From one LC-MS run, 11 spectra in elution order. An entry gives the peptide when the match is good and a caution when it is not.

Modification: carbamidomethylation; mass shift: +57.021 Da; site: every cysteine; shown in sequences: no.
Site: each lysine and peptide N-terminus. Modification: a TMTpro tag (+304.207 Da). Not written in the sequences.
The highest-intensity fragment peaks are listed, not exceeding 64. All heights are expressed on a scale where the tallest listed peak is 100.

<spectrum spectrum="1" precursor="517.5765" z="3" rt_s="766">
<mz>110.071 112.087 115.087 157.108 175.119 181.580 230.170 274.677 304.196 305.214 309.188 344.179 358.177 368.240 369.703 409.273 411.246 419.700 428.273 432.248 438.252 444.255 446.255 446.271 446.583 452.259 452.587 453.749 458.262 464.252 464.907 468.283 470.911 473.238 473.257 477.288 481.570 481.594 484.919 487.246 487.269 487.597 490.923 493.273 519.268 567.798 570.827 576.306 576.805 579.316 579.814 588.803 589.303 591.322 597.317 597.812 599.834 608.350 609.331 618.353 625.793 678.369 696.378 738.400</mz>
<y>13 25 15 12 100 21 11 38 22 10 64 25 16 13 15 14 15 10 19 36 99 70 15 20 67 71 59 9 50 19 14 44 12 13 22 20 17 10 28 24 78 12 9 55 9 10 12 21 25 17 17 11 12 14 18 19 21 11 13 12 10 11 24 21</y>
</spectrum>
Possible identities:
- SRS(ph)PSGS(ph)PRR, 80%
- SRS(ph)PS(ph)GSPRR, 10%
- none of these, 10%
Positional isomers that this scan does not fully resolve.
Marked peaks for the leading candidate: {"175.119": "y1", "309.188": "b3-H3PO4++", "274.677": "b2++", "484.919": "p-H3PO4+++", "112.087": "imm R-NH3", "738.400": "y7-H3PO4", "428.273": "y3", "358.177": "b3++", "369.703": "y7-H3PO4++", "411.246": "y3-NH3", "157.108": "y1-H2O", "305.214": "tag ion"}

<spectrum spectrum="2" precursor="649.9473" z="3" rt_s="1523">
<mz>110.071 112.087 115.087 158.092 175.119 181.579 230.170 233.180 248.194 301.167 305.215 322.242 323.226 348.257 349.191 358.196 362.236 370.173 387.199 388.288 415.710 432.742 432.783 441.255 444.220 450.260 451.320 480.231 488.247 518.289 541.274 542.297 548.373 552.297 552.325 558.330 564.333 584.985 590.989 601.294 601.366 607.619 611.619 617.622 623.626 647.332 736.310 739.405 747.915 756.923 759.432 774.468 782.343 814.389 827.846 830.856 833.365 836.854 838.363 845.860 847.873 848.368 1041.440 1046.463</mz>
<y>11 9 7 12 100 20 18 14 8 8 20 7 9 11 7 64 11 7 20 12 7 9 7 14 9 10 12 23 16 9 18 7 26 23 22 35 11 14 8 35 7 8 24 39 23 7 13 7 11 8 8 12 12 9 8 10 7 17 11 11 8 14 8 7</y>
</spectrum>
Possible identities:
- GSS(ph)EEDEDARTPDR, 55%
- GS(ph)SEEDEDARTPDR, 40%
Positional isomers that this scan does not fully resolve.
Marked peaks for the leading candidate: {"175.119": "y1", "358.196": "y6++", "480.231": "y8++", "305.215": "tag ion", "387.199": "y3", "488.247": "y4", "158.092": "y1-NH3", "362.236": "b1", "518.289": "b3-H3PO4", "444.220": "DART internal", "112.087": "imm R-NH3", "349.191": "y6-H2O++", "370.173": "y3-NH3", "647.332": "b4-H3PO4", "415.710": "y7++"}

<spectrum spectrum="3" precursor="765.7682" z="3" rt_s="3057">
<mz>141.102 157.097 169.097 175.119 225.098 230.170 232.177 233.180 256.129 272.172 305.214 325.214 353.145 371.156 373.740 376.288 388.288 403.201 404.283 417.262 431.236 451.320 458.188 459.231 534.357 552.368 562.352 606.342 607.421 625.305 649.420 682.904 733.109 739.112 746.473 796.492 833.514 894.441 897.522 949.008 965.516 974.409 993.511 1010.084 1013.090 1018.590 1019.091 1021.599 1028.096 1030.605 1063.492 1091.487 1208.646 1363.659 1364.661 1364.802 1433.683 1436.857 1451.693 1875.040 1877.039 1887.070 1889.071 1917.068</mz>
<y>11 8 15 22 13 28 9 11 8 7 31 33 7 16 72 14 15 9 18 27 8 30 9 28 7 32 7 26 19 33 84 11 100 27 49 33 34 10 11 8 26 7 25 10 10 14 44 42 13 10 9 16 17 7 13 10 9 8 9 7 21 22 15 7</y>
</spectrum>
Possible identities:
- VSDGVTKS(ph)PEKR, 75%
- VSDGVT(ph)KSPEKR, 10%
Positional isomers that this scan does not fully resolve.
Marked peaks for the leading candidate: {"733.109": "p-H3PO4+++", "833.514": "y4", "796.492": "y9-H3PO4++", "305.214": "tag ion", "417.262": "y4++", "606.342": "b3", "175.119": "y1", "607.421": "y2", "404.283": "b1", "376.288": "a1", "682.904": "b8-H3PO4++", "897.522": "y11-H3PO4++", "1364.802": "b8-H3PO4"}

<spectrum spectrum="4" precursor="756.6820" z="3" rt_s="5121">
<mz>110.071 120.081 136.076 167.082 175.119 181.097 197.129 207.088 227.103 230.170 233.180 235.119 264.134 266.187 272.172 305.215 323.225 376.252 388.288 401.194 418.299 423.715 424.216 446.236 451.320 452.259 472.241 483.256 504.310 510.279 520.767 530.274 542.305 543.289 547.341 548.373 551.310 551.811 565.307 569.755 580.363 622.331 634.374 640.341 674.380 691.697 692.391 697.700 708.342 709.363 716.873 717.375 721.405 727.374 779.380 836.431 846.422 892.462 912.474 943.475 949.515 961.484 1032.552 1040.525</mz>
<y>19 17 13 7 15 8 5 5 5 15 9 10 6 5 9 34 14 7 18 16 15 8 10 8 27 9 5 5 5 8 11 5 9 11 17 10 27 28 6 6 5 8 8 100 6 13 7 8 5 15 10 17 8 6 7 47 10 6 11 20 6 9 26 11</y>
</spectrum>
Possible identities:
- LESSDLT(ph)PPHS(ph)PPPSSR, 99%
Mods: phosphorylation on T7 and phosphorylation on S11; Formula: C85[13C]7H149N23[15N]2O37P2; Residues whose order the peaks leave open: P8-S11, P14-S16
Marked peaks: {"640.341": "y6", "836.431": "b5", "305.215": "tag ion", "1032.552": "b7-H3PO4", "943.475": "y9-H3PO4", "110.071": "imm H", "547.341": "b2", "418.299": "b1", "175.119": "y1", "709.363": "y7-H3PO4", "520.767": "y10-H3PO4++", "1040.525": "y10-H3PO4", "543.289": "y5", "846.422": "y8-H3PO4", "235.119": "PH internal", "446.236": "y4", "634.374": "b3", "721.405": "b4", "622.331": "y6-H2O", "423.715": "y8-H3PO4++", "569.755": "y10++", "949.515": "b6", "472.241": "y9-H3PO4++"}

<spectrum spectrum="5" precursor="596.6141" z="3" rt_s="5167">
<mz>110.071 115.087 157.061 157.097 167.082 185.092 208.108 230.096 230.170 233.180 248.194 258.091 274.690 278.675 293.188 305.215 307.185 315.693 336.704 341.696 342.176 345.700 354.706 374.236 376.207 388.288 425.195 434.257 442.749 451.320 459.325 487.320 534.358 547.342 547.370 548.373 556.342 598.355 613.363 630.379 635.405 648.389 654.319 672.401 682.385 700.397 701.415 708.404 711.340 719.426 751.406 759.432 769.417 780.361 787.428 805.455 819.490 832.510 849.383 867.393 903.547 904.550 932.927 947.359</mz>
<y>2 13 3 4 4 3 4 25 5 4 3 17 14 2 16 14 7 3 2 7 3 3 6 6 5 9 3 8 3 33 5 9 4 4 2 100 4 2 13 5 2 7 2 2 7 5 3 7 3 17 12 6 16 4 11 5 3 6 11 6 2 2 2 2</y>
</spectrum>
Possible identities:
- S(ph)LS(ph)GSSPCPK, 50%
- S(ph)LSGSS(ph)PCPK, 35%
- S(ph)LSGS(ph)SPCPK, 10%
Positional isomers that this scan does not fully resolve.
Marked peaks for the leading candidate: {"548.373": "y2", "451.320": "y1", "305.215": "tag ion", "274.690": "y2++", "487.320": "b2-H3PO4", "708.404": "y3", "354.706": "y3++", "805.455": "y4", "711.340": "b4-H3PO4", "654.319": "b3-H3PO4"}
Further peaks fit a co-eluting peptide: EITALAPSTM(ox)K, charge 3, m/z 596.01; its peaks: b2 547.342, y2 598.355, b3 648.389, b4 719.426, b5 832.510, b6 903.547

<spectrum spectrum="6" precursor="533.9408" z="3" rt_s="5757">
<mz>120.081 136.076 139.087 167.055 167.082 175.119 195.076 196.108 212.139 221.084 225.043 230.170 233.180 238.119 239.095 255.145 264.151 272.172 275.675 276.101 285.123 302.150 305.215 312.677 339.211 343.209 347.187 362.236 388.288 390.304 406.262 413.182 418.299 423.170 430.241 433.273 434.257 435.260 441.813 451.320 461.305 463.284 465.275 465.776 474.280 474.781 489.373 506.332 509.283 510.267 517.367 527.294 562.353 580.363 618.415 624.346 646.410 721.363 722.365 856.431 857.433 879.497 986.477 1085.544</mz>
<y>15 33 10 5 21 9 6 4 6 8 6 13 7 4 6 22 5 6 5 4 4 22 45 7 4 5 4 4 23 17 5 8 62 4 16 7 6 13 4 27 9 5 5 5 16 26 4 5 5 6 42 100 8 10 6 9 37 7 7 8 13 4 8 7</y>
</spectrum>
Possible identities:
- IVEYS(ph)PPSAPR, 99%
Mods: phosphorylation on S5; Formula: C63[13C]7H112N15[15N]2O23P; Residues whose order the peaks leave open: Y4-S5
Marked peaks: {"527.294": "y5", "418.299": "b1", "305.215": "tag ion", "517.367": "b2", "646.410": "b3", "136.076": "imm Y", "255.145": "y2-NH3", "390.304": "a1", "430.241": "y4", "175.119": "y1", "624.346": "y6", "856.431": "y8-H3PO4", "312.677": "y6++", "272.172": "y2", "618.415": "a3", "510.267": "y5-NH3", "343.209": "y3", "264.151": "y5++", "509.283": "y5-H2O", "347.187": "y7-H3PO4++", "489.373": "a2"}

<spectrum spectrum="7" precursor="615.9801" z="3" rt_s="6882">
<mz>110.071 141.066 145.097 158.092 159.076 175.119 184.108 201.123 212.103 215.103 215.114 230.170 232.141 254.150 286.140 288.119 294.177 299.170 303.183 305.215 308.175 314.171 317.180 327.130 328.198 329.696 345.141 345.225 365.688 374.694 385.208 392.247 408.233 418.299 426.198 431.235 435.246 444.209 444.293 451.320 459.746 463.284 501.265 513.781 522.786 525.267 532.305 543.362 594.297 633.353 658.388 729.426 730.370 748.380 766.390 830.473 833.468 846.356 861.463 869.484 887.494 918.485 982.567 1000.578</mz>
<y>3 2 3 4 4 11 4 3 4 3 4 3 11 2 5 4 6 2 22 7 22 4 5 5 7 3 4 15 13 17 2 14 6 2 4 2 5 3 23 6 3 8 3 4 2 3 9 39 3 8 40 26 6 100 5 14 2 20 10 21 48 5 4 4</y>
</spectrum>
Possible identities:
- SAS(ph)TDLGTADVVLGR, 80%
- SAST(ph)DLGTADVVLGR, 15%
Positional isomers that this scan does not fully resolve.
Marked peaks for the leading candidate: {"748.380": "b5-H3PO4", "887.494": "y9", "658.388": "y6", "543.362": "y5", "729.426": "y7", "444.293": "y4", "869.484": "y9-H2O", "846.356": "b5", "345.225": "y3", "830.473": "y8", "392.247": "b1", "232.141": "y2", "175.119": "y1", "861.463": "b6-H3PO4", "532.305": "b3-H3PO4", "633.353": "b4-H3PO4", "463.284": "b2", "305.215": "tag ion", "328.198": "y3-NH3", "918.485": "b7-H3PO4", "286.140": "DLG internal", "435.246": "y9-H2O++", "158.092": "y1-NH3", "982.567": "y10-H2O", "215.114": "y2-NH3", "345.141": "GTAD internal", "288.119": "TAD internal", "1000.578": "y10", "159.076": "GT internal", "314.171": "DVV internal", "215.103": "DV internal", "329.696": "y6++", "385.208": "ADVV internal", "141.066": "GT-H2O internal"}

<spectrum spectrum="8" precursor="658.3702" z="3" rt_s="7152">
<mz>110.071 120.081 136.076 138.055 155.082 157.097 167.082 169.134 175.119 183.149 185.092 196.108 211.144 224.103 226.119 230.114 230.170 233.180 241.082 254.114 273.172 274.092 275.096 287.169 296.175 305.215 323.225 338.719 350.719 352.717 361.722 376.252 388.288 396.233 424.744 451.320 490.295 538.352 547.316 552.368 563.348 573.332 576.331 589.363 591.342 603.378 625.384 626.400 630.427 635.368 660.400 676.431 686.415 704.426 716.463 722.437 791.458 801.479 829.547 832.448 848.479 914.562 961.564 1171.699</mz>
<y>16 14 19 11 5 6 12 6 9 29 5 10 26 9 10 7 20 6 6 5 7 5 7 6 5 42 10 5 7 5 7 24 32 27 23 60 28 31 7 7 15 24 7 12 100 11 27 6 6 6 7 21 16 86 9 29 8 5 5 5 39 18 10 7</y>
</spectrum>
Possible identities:
- ANTIPIIGS(ph)PSSK, 99%
Mods: phosphorylation on S9; Formula: C72[13C]14H148N17[15N]4O28P; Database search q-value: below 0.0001; Residues whose order the peaks leave open: I7-S9
Marked peaks: {"591.342": "b3", "704.426": "b4", "451.320": "y1", "305.215": "tag ion", "848.479": "y6-H3PO4", "538.352": "y2", "183.149": "IP-CO internal", "722.437": "y4", "490.295": "b2", "396.233": "y5-H3PO4++", "625.384": "y3", "211.144": "IP internal", "573.332": "b3-H2O", "376.252": "b1", "424.744": "y6-H3PO4++", "676.431": "a4", "914.562": "b6", "686.415": "b4-H2O", "563.348": "a3", "167.082": "PS-H2O internal", "961.564": "y7-H3PO4", "791.458": "y5-H3PO4", "361.722": "y4++", "1171.699": "y9-H3PO4", "157.097": "PS-CO internal", "801.479": "b5", "185.092": "PS internal", "352.717": "y4-H2O++"}

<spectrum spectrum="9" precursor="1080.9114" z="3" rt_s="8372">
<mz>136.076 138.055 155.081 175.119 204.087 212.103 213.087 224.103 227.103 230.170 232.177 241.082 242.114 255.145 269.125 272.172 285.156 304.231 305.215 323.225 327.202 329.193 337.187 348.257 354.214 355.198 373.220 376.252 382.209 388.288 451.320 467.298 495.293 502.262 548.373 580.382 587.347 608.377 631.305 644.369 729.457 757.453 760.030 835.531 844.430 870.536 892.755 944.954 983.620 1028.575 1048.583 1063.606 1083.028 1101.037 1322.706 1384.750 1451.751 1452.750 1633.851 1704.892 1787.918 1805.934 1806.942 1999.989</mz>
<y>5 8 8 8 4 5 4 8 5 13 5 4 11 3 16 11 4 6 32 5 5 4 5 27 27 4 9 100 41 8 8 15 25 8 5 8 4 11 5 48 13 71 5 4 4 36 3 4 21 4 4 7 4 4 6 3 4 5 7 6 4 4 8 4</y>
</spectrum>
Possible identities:
- APGGGLILPGSLTAS(ph)LECVKEETPR, 95%
Mods: phosphorylation on S15; Formula: C126[13C]14H237N32[15N]4O46PS; Residues whose order the peaks leave open: P2-G4, P9-L16, C18-V19
Marked peaks: {"376.252": "b1", "757.453": "b6", "644.369": "b5", "382.209": "PGGGL internal", "870.536": "b7", "305.215": "tag ion", "348.257": "a1", "495.293": "PGGGLI internal", "983.620": "b8", "269.125": "PGGG internal", "729.457": "a6", "242.114": "PGS internal", "272.172": "y2", "373.220": "y3", "175.119": "y1", "502.262": "y4", "155.081": "PG internal", "1806.942": "y13-H3PO4 M+1", "224.103": "PGS-H2O internal", "1633.851": "y11-H3PO4", "1063.606": "y6", "1704.892": "y12-H3PO4", "1322.706": "y8", "212.103": "PGG internal", "1452.750": "y9 M+1", "631.305": "y5", "1805.934": "y13-H3PO4", "1451.751": "y9", "355.198": "LPGS internal", "1999.989": "y14-NH3", "587.347": "b4", "285.156": "GGGL internal", "255.145": "y2-NH3"}

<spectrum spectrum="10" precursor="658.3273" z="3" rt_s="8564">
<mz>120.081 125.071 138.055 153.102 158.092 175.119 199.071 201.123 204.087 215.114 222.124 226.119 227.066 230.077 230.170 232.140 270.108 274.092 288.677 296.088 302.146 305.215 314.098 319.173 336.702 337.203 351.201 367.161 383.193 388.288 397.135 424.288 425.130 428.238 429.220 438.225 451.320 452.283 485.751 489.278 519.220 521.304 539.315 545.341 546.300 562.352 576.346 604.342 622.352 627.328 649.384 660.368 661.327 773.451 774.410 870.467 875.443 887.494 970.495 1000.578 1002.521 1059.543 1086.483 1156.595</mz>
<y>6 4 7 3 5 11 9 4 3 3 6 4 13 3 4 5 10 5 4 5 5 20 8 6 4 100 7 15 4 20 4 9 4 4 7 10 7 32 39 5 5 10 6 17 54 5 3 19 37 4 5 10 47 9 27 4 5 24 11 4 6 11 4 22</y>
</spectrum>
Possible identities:
- FST(ph)PPGDLLDGGLSGR, 98%
Mods: phosphorylation on T3; Formula: C77[13C]7H135N20[15N]2O30P; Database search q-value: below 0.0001; Residues whose order the peaks leave open: G12-L13
Marked peaks: {"546.300": "y6", "661.327": "y7", "622.352": "b3-H3PO4", "452.283": "b1", "774.410": "y8", "887.494": "y9", "1156.595": "y12", "305.215": "tag ion", "367.161": "PPGD internal", "1059.543": "y11", "175.119": "y1", "270.108": "PGD internal", "521.304": "b2-H2O", "424.288": "a1", "1002.521": "y10", "539.315": "b2", "120.081": "imm F", "319.173": "y3", "232.140": "y2", "158.092": "y1-NH3", "489.278": "y5", "302.146": "y3-NH3", "1086.483": "b7", "201.123": "LS internal", "627.328": "y13++", "870.467": "y9-NH3", "383.193": "PGDL internal", "215.114": "y2-NH3", "230.077": "DGG internal"}

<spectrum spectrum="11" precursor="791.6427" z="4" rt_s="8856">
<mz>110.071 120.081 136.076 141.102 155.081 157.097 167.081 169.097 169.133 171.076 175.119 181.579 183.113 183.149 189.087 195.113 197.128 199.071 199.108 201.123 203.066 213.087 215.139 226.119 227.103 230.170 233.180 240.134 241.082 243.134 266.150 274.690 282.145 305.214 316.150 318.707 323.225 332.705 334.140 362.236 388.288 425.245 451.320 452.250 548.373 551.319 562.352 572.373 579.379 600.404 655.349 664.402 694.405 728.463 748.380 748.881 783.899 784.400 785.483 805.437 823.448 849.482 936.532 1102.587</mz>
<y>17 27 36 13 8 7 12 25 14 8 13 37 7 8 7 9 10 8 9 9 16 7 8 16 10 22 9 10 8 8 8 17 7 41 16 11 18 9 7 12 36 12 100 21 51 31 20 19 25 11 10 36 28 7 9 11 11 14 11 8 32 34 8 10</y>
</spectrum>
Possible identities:
- M(ox)VIQGPSS(ph)PQGEAMVTDVLEDQK, 65%
- M(ox)VIQGPS(ph)SPQGEAMVTDVLEDQK, 20%
- none of these, 15%
Positional isomers that this scan does not fully resolve.
Marked peaks for the leading candidate: {"451.320": "y1", "305.214": "tag ion", "664.402": "b3", "849.482": "b5", "823.448": "y4", "551.319": "b2", "694.405": "y3", "579.379": "y2", "452.250": "b1", "562.352": "y2-NH3", "316.150": "VTD internal", "600.404": "b3-CH4SO", "785.483": "b5-CH4SO", "1102.587": "b8-H3PO4", "936.532": "y5", "805.437": "y4-H2O", "728.463": "b4-CH4SO"}

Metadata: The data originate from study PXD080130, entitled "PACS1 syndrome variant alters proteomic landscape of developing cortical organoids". Species of origin: Homo sapiens. Sample conditions: material: cortical organoids. The peptides come from proteins digested with trypsin. Spectra from Orbitrap Fusion Lumos, fragmentation method HCD.